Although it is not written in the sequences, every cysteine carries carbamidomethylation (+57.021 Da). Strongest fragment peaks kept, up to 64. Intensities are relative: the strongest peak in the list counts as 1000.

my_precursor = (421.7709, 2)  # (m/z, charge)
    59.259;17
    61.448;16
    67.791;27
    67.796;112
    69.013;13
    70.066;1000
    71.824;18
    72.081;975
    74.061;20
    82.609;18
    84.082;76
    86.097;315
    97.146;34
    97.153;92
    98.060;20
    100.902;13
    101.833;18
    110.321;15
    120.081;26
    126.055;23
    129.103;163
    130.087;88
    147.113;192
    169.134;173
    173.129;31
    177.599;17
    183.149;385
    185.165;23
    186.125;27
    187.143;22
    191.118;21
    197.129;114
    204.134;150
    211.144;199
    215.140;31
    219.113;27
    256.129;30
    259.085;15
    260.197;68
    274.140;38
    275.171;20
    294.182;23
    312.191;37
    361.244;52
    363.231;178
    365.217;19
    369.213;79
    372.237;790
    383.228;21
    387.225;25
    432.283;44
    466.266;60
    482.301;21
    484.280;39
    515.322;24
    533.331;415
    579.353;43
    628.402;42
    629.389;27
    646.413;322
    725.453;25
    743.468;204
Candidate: VPLTATLK (99%)
PTMs: none
Monoisotopic mass: 841.5273 Da
Bond coverage: 7 of 7
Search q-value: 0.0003
Precursor neutral mass: 841.527 Da
Order taken from the database: none
Fragment ions:
m/z 147.113: y(1)+
m/z 260.197: y(2)+
m/z 361.244: y(3)+
m/z 432.283: y(4)+
m/z 533.331: y(5)+
m/z 646.413: y(6)+
m/z 743.468: y(7)+
m/z 372.237: y(7)++
m/z 197.129: b(2)+
m/z 482.301: b(5)+
m/z 129.103: y(1)-H2O+
m/z 130.087: y(1)-NH3+
m/z 515.322: y(5)-H2O+
m/z 628.402: y(6)-H2O+
m/z 629.389: y(6)-NH3+
m/z 725.453: y(7)-H2O+
m/z 363.231: y(7)-H2O++
m/z 169.134: a(2)+
m/z 183.149: int(PL-CO)
m/z 187.143: int(LT-CO)
m/z 211.144: int(PL)
m/z 215.140: int(LT)
m/z 256.129: int(TAT-H2O)
m/z 274.140: int(TAT)
m/z 294.182: int(PLT-H2O)
m/z 312.191: int(PLT)
m/z 383.228: int(PLTA)
m/z 387.225: int(LTAT)
m/z 484.280: int(PLTAT)
m/z 70.066: P immonium
m/z 72.081: V immonium
m/z 74.061: T immonium
m/z 84.082: K-NH3 immonium
m/z 86.097: L/I immonium

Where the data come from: Cleaved with trypsin. The mass spectrometer was Q Exactive HF.